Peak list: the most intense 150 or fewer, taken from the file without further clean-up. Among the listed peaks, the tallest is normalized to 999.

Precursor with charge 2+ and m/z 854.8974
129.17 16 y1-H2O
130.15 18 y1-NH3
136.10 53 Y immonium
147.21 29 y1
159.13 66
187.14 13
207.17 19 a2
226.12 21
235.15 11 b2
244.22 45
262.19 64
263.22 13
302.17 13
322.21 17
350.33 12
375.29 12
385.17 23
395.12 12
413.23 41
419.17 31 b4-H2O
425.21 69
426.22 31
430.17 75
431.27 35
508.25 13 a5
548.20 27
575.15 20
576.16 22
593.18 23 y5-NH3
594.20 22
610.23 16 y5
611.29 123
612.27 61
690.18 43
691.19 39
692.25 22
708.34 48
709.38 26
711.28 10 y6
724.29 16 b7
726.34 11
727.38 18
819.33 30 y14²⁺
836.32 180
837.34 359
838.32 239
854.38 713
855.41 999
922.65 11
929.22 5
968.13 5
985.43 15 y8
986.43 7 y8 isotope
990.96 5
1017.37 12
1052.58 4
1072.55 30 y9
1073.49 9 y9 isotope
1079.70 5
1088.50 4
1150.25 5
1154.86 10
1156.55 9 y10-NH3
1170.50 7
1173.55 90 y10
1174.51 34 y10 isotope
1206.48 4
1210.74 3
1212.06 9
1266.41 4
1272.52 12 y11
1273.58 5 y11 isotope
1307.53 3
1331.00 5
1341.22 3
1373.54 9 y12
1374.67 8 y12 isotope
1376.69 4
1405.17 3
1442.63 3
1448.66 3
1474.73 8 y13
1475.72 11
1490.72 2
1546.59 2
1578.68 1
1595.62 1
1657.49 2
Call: AYTTVTSNC[Carbamidomethyl]TQTSFK
Confidence: 99%
Other candidates: none in contention
PTMs: carbamidomethylation on C9
Elemental formula: C72H113N19O27S
Calculated mass: 1707.7774 Da
Explained intensity: 12%
Bonds covered: 10 of 14
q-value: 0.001
From protein: Titin isoform X1 (ttn.1, A0AC58GHJ4)
Species: Danio rerio
Residues whose order the peaks leave open: N8-C9, Q11-F14

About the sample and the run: Biological source: Danio rerio. Sample details: material: extracellular vesicles. The protease here was trypsin. MS/MS on LTQ Orbitrap, fragmentation by HCD. Fragment m/z values are accurate only to about 0.5.